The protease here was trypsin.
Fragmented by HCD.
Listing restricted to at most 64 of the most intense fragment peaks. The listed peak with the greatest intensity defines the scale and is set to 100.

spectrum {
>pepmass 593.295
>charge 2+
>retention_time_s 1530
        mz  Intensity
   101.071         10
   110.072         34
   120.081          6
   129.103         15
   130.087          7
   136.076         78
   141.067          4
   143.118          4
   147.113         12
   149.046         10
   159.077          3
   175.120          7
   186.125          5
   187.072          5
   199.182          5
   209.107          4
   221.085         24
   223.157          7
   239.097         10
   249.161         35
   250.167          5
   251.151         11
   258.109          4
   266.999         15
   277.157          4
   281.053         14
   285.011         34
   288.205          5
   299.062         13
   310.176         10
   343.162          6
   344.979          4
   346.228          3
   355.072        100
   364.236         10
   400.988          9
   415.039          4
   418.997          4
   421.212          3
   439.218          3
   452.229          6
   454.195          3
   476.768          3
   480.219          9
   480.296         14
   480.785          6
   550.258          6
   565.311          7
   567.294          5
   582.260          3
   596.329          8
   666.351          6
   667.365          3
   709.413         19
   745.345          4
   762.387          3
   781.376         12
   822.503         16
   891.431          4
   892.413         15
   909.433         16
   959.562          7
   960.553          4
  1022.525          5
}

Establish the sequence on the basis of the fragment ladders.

Precursor m/z 593.295 at 2+ works out to 1184.575 Da neutral mass.

Series: y; read from: C-terminus; start: water plus a proton (19.018):
y1 147.113: +128.095 = K
y2 310.176: +163.063 = Y
y3 439.218: +129.042 = E
y5 666.351: +227.133 = a mass that would fit A + R, or L/I + N, or Q + V
y6 781.376: +115.025 = D
y7 909.433: +128.057 = Q
y8 1022.525: +113.092 = L/I
The gap from the last y ion to the whole peptide (MH+) is 163.06, which corresponds to Y

Combined: YLQD[gap 227.133]EYK. These steps give only the mass of each gap. Any L could be I.

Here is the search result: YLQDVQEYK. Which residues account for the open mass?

The gap of 227.133 is VQ, calculated 227.127.
The whole peptide comes to 1184.571 Da, against 1184.575 measured.

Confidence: 99%
Fragment matches:
y1: 147.113
y2: 310.176
y3: 439.218
y5: 666.351
y6: 781.376
y7: 909.433
y8: 1022.525
b2: 277.157
y1-H2O: 129.103
y1-NH3: 130.087
y3-H2O: 421.212
y4-NH3: 550.258
y7-H2O: 891.431
y7-NH3: 892.413
a2: 249.161
QDV internal: 343.162
immonium Q: 101.071
immonium Y: 136.076